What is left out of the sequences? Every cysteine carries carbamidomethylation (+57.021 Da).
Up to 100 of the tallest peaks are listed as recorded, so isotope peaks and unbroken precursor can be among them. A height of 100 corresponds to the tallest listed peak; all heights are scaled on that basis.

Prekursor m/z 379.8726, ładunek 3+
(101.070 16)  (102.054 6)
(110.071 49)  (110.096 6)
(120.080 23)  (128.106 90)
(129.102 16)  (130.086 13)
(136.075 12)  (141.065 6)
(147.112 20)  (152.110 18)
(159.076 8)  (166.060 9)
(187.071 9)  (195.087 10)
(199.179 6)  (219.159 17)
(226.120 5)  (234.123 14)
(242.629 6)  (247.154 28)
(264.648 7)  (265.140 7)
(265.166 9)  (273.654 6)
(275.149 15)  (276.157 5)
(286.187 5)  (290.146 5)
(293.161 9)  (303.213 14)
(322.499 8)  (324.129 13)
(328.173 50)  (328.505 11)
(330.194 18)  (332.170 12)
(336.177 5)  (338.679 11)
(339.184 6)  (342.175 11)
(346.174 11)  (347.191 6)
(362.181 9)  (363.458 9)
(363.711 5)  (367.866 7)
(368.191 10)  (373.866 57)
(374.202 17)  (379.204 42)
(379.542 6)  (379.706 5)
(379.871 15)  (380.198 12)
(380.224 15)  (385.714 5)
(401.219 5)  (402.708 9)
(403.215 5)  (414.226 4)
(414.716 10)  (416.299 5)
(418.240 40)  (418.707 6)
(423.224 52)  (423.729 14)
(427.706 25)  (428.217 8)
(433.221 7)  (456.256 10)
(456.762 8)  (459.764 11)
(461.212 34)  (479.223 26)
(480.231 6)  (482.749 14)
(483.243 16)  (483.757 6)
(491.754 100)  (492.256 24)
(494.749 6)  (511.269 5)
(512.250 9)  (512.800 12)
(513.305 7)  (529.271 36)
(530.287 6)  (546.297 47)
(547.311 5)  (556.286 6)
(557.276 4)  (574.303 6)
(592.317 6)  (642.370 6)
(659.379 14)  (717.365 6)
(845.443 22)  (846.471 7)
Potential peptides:
#1 [+42.0106]-LHGELQDRK, probability 0.99
Modified residues: acetylation on the N-terminus
Chemical formula: C48H80N16O16
Monoisotopic mass: 1136.5938 Da
Mass error: +1.9 ppm
Matched intensity: 65%
Backbone bonds with an ion: 7 of 8
Peak assignments: 491.754 (y8 2+) | 128.106 (a1) | 373.866 (parent-H2O 3+) | 423.224 (y7 2+) | 328.173 (y8 3+) | 110.071 (imm. H) | 546.297 (y4) | 418.240 (y3) | 529.271 (y4-NH3) | 461.212 (b4-H2O) | 479.223 (b4) | 492.256 (y8 2+ isotope) | 845.443 (y7) | 147.112 (y1) | 152.110 (y2 2+) | 330.194 (y5 2+) | 374.202 (parent-H2O 3+ isotope) | 483.243 (y8-NH3 2+) | 101.070 (imm. Q) | 129.102 (y1-H2O) | 379.871 (parent 3+) | 275.149 (b2-H2O) | 423.729 (y7 2+ isotope) | 482.749 (y8-H2O 2+) | 303.213 (y2) | 659.379 (y5) | 324.129 (int HGE) | 130.086 (y1-NH3) | 332.170 (b3-H2O) | 328.505 (y8 3+ isotope) | 195.087 (int HG) | 414.716 (y7-NH3 2+) | 187.071 (int GE) | 293.161 (b2) | 265.166 (a2) | 159.076 (int GE-CO) | 265.140 (y4-NH3 2+) | 264.648 (y4-H2O 2+) | 273.654 (y4 2+) | 102.054 (imm. E) | 480.231 (b4 isotope) | 286.187 (y2-NH3) | 385.714 (y6-H2O 2+)

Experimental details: The specimen is from Homo sapiens. Protease used: trypsin. Fragmentation used: HCD.